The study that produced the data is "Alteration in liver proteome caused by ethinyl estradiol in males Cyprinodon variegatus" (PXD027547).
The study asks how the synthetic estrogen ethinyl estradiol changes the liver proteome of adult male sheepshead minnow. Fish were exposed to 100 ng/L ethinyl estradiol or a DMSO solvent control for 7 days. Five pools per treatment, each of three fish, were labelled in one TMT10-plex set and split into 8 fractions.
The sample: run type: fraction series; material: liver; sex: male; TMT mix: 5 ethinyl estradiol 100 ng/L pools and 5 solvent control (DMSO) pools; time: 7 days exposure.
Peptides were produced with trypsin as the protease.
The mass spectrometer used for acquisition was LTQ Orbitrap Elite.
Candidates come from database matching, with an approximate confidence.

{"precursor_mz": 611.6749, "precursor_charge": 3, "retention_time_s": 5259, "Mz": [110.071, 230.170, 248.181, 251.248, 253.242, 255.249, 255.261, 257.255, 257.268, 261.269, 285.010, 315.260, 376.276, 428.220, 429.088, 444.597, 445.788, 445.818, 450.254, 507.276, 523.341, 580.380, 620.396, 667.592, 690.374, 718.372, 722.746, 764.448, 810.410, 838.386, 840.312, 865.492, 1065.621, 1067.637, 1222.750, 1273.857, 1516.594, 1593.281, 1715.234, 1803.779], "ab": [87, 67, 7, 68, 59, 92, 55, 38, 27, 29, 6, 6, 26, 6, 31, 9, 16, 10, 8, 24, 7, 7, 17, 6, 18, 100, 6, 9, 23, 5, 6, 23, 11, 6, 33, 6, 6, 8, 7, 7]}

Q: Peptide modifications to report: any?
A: Yes - a TMT 6/10/11-plex tag on the N-terminus and a TMT 6/10/11-plex tag on K13.

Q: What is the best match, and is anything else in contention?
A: [TMT6plex]-YGGPNHITGSPFK[TMT6plex] - confident

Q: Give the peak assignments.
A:
* 376.276 = y1 +K[TMT6plex]
* 523.341 = y2 +F
* 620.396 = y3 +P
* 764.448 = y5 +GS
* 865.492 = y6 +T
* 450.254 = b2 +[TMT6plex]-YG
* 507.276 = b3 +G
* 718.372 = b5 +PN
* 428.220 = b6^2 +H
* 690.374 = a5
* 110.071 = imm H
* 230.170 = cleaved tag

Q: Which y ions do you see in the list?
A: y1, y2, y3, y5 and y6.

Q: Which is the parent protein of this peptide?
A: Filamin-B-like (A0A3Q2DPS8), residues 2241 to 2253.

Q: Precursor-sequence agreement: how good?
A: The calculated m/z is 611.6735, so the error is +2.3 ppm.